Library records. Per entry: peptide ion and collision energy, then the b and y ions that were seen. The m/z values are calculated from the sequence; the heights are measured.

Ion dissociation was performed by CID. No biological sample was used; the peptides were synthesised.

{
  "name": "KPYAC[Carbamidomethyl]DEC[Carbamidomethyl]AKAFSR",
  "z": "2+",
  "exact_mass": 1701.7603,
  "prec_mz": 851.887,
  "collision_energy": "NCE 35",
  "Mz": [262.151,389.218,409.219,420.213,432.681,460.255,480.257,512.697,542.248,548.215,608.352,612.263,620.286,622.263,657.782,679.389,721.316,735.313,739.314,764.832,787.840,839.419,864.356,968.462,1024.386,1083.489,1095.423,1223.518,1243.519,1294.555,1314.557,1441.624,1477.620,1528.656,1574.673],
  "intensity": [0.01,0.02,0.06,0.01,0.01,0.05,0.15,0.01,0.01,0.01,0.08,0.01,0.04,0.06,0.14,0.06,0.01,0.19,0.48,0.01,1.00,0.11,0.03,0.34,0.02,0.11,0.05,0.07,0.15,0.02,0.28,0.02,0.14,0.02,0.05],
  "assignment": ["y2","b3","y3","y7++","b7++","b4","y4","b8++","y9++","b9++","y5","b10++","b5","y10++","y11++","y6","b12++","b6","y12++","b13++","y13++","y7","b7","y8","b8","y9","b9","b10","y10","b11","y11","b12","y12","b13","y13"]
}

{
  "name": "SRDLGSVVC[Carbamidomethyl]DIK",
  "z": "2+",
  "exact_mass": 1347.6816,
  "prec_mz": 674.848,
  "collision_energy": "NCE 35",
  "Mz": [244.140,260.197,308.656,358.190,359.167,367.199,375.224,407.725,439.226,472.251,487.740,529.273,535.254,545.253,553.282,601.795,616.305,631.332,634.323,715.373,733.391,814.442,820.423,877.445,974.472,990.529,1089.499,1105.556,1202.583],
  "intensity": [0.02,0.27,0.01,0.02,0.08,0.01,0.09,0.03,0.01,0.04,0.04,0.08,0.15,0.09,0.01,0.04,0.05,0.09,0.12,0.18,0.05,0.28,0.03,0.08,0.08,0.09,1.00,0.06,0.31],
  "assignment": ["b2","y2","b6++","b7++","b3","y6++","y3","b8++","y8++","b4","b9++","b5","y4","b10++","y10++","b11++","b6","y11++","y5","b7","y6","b8","y7","y8","b9","y9","b10","y10","b11"]
}

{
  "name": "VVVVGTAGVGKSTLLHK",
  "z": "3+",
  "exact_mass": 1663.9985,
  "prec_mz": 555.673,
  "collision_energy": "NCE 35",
  "Mz": [199.132,199.144,284.172,298.213,306.197,349.713,397.256,397.281,413.761,442.272,454.302,484.300,510.340,520.317,555.350,555.835,578.340,606.359,611.388,626.387,634.870,634.882,683.409,684.404,691.424,698.420,733.938,759.954,782.477,783.472,826.515,839.499,883.536,967.594,982.604,1039.626,1054.625,1110.663,1155.673,1381.841],
  "intensity": [0.06,0.06,0.01,0.04,0.01,0.01,0.02,0.02,0.01,0.01,0.01,0.01,0.01,0.02,0.01,0.01,0.01,0.03,0.01,0.01,0.25,0.25,0.01,0.26,0.01,0.01,1.00,0.01,0.01,0.03,0.01,0.01,0.01,0.01,0.01,0.01,0.01,0.01,0.01,0.01],
  "assignment": ["y3++","b2","y2","b3","y5++","y6++","y3","b4","y7++","y8++","b5","b11++","y4","y10++","b6","y11++","b13++","y12++","y5","b7","y13++","b14++","b8","y14++","b15++","y6","y15++","b16++","b9","y16++","y7","b10","y8","b11","y9","y10","b12","y11","b13","b15"]
}

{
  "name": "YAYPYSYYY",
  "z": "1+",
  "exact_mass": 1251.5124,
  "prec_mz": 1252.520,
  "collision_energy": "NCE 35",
  "Mz": [398.171,495.224,508.208,595.240,658.287,745.319,758.303,855.356,908.383,1018.419,1071.446,1089.456],
  "intensity": [0.02,0.03,0.01,0.01,0.07,0.19,0.01,1.00,0.51,0.52,0.45,0.01],
  "assignment": ["b3","b4","y3","y4","b5","b6","y5","y6","b7","y7","b8","y8"]
}

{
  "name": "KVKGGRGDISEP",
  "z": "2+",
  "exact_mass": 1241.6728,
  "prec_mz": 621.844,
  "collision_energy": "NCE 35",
  "Mz": [228.171,245.113,313.708,332.145,356.266,387.193,399.733,444.215,445.229,456.275,470.309,499.791,508.262,557.796,564.312,626.410,683.431,773.379,798.458,830.400,887.422,911.542,998.574,1015.517,1114.585,1127.617],
  "intensity": [0.01,0.01,0.01,0.01,0.01,0.01,0.02,0.01,0.01,0.02,0.01,0.07,0.08,0.08,1.00,0.01,0.01,0.01,0.05,0.01,0.09,0.03,0.02,0.06,0.03,0.04],
  "assignment": ["b2","y2","b6++","y3","b3","y7++","b8++","y9++","y4","b9++","b5","b10++","y10++","y11++","b11++","b6","b7","y7","b8","y8","y9","b9","b10","y10","y11","b11"]
}

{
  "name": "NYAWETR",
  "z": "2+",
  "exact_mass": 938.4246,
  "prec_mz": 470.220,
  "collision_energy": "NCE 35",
  "Mz": [175.119,276.167,278.114,296.148,349.151,405.209,413.198,535.230,591.289,662.326,664.273,765.320,825.389],
  "intensity": [0.01,0.06,0.45,0.01,0.29,0.14,0.05,0.05,0.51,1.00,0.04,0.01,0.01],
  "assignment": ["y1","y2","b2","y4++","b3","y3","y6++","b4","y4","y5","b5","b6","y6"]
}

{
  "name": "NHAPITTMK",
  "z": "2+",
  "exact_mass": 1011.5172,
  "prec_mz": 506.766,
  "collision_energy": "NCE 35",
  "Mz": [147.113,210.603,240.628,252.109,267.145,278.153,297.170,317.669,323.146,345.696,368.193,379.201,381.215,420.199,433.713,449.744,533.283,593.333,634.331,690.385,735.378,761.423,866.419,898.482],
  "intensity": [0.01,0.01,0.01,0.51,0.01,0.04,0.01,0.01,0.34,0.01,0.01,0.02,0.01,0.01,0.01,0.27,0.02,0.01,0.01,1.00,0.03,0.98,0.04,0.01],
  "assignment": ["y1","b4++","y4++","b2","b5++","y2","y5++","b6++","b3","y6++","b7++","y3","y7++","b4","b8++","y8++","b5","y5","b6","y6","b7","y7","b8","y8"]
}

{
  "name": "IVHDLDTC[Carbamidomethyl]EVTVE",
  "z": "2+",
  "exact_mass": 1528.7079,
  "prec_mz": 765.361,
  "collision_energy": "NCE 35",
  "Mz": [247.129,347.182,348.177,350.219,397.706,447.245,465.246,477.721,542.242,578.330,591.777,642.300,691.835,693.357,736.318,794.404,837.366,952.393,954.435,1065.477,1083.478,1180.504,1182.546,1283.594,1317.563,1382.662,1416.631],
  "intensity": [0.10,0.01,0.15,0.03,0.01,0.05,0.02,0.01,0.05,0.09,0.16,0.70,1.00,0.16,0.04,0.08,0.04,0.02,0.08,0.01,0.18,0.01,0.85,0.41,0.01,0.03,0.01],
  "assignment": ["y2","b6++","y3","b3","b7++","y4","b4","b8++","b9++","b5","b10++","b11++","b12++","b6","y6","b7","y7","y8","b8","y9","b9","y10","b10","b11","y11","b12","y12"]
}

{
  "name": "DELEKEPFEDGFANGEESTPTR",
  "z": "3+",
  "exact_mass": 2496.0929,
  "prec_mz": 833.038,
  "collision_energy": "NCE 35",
  "Mz": [245.077,276.167,308.153,358.161,373.219,410.196,421.201,474.267,487.203,494.735,495.728,531.247,559.256,561.299,604.781,615.298,633.291,645.280,690.342,690.805,718.814,744.341,754.333,755.326,811.354,819.384,841.394,876.406,877.387,904.386,941.908,968.908,988.462,990.449,1005.956,1012.424,1061.486,1062.948,1070.477,1111.474,1117.505,1127.019,1161.998,1191.540,1208.554,1232.532,1265.576,1289.553,1380.603,1436.622,1507.659,1509.645],
  "intensity": [0.04,0.03,0.04,0.04,0.39,0.09,0.03,0.24,0.18,0.02,0.09,0.13,0.11,0.25,0.14,0.11,0.07,0.23,0.40,0.40,0.41,0.33,0.63,0.18,1.00,0.34,0.07,0.28,0.44,0.34,0.11,0.32,0.12,0.20,0.15,0.37,0.33,0.52,0.07,0.08,0.13,0.09,0.32,0.03,0.12,0.15,0.06,0.11,0.01,0.06,0.06,0.02],
  "assignment": ["b2","y2","b5++","b3","y3","y7++","b7++","y4","b4","b8++","y9++","y10++","b9++","y5","y11++","b5","y12++","b11++","y6","y13++","b12++","b6","b13++","y14++","b14++","y7","b7","y8","y16++","b16++","y17++","b17++","b8","y9","y18++","b18++","y10","b19++","y19++","b20++","b9","y20++","b21++","y21++","y11","b10","y12","b11","y13","b12","b13","y14"]
}

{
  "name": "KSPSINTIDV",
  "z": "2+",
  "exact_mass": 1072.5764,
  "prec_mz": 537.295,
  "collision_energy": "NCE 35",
  "Mz": [216.134,233.113,257.155,313.187,314.177,346.197,364.701,400.219,421.243,447.245,478.756,513.303,561.288,627.346,674.372,728.394,761.404,841.478,858.457,945.489,956.505],
  "intensity": [0.15,0.41,0.01,0.01,0.01,0.06,0.03,0.03,0.09,0.08,0.36,0.87,0.47,0.11,0.03,0.13,0.02,1.00,0.51,0.01,0.19],
  "assignment": ["b2","y2","b5++","b3","b6++","y3","b7++","b4","b8++","y4","b9++","b5","y5","b6","y6","b7","y7","b8","y8","y9","b9"]
}

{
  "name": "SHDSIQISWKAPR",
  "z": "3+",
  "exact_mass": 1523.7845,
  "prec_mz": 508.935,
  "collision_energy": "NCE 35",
  "Mz": [175.119,214.082,225.098,236.156,270.624,272.172,329.195,334.654,340.125,343.209,372.711,391.196,427.157,429.253,434.712,471.304,493.283,540.241,549.825,591.799,593.341,627.317,650.854,657.383,668.300,675.844,719.383,744.415,781.384,857.499,868.416,985.558,1054.495,1098.642,1185.674],
  "intensity": [0.03,0.01,0.27,0.01,0.01,0.06,0.06,0.02,0.06,0.18,0.10,0.01,0.03,0.05,0.03,0.17,0.08,0.04,0.09,0.01,0.24,0.02,1.00,0.18,0.11,0.01,0.01,0.18,0.06,0.06,0.03,0.03,0.01,0.01,0.01],
  "assignment": ["y1","b4++","b2","y4++","b5++","y2","y5++","b6++","b3","y3","y6++","b7++","b4","y7++","b8++","y4","y8++","b5","y9++","b10++","y10++","b11++","y11++","y5","b6","b12++","y12++","y6","b7","y7","b8","y8","b9","y9","y10"]
}

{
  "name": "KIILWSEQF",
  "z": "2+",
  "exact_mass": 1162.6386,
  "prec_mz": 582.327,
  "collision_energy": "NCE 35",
  "Mz": [166.086,242.186,294.145,355.270,371.237,423.187,435.758,468.354,499.787,510.219,654.434,696.299,741.466,809.383,870.508,922.467,998.567,1035.551],
  "intensity": [0.02,0.01,0.12,0.12,0.01,0.02,0.01,0.21,0.08,0.56,1.00,0.16,0.05,0.15,0.09,0.02,0.19,0.01],
  "assignment": ["y1","b2","y2","b3","b6++","y3","b7++","b4","b8++","y4","b5","y5","b6","y6","b7","y7","b8","y8"]
}

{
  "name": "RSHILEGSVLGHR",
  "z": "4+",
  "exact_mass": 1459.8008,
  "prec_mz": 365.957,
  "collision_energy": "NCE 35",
  "Mz": [156.593,165.433,175.119,185.103,191.103,203.127,241.645,244.140,246.142,247.645,265.149,291.180,294.159,304.187,312.178,323.182,327.182,334.696,363.206,369.199,381.199,397.219,427.728,429.570,440.735,482.283,484.270,490.270,494.283,540.812,546.812,575.322,581.352,607.367,609.341,652.857,668.384,725.405,736.410,880.464],
  "intensity": [0.13,0.01,0.43,0.25,0.10,0.01,0.65,0.06,0.03,0.19,0.05,0.13,0.16,0.21,0.24,0.32,0.04,0.45,0.01,0.11,0.60,0.24,0.47,0.12,0.86,0.63,1.00,0.46,0.23,0.07,0.02,0.04,0.05,0.03,0.01,0.01,0.02,0.06,0.01,0.03],
  "assignment": ["y2++","b4+++","y1","y3++","b3++","b5+++","y4++","b2","b6+++","b4++","b7+++","y5++","b8+++","b5++","y2","y9+++","b9+++","y6++","y7++","y3","b3","b7++","y8++","b12+++","b8++","y4","y9++","b9++","b4","y10++","b10++","b11++","y5","b5","y11++","y12++","y6","y7","b6","b8"]
}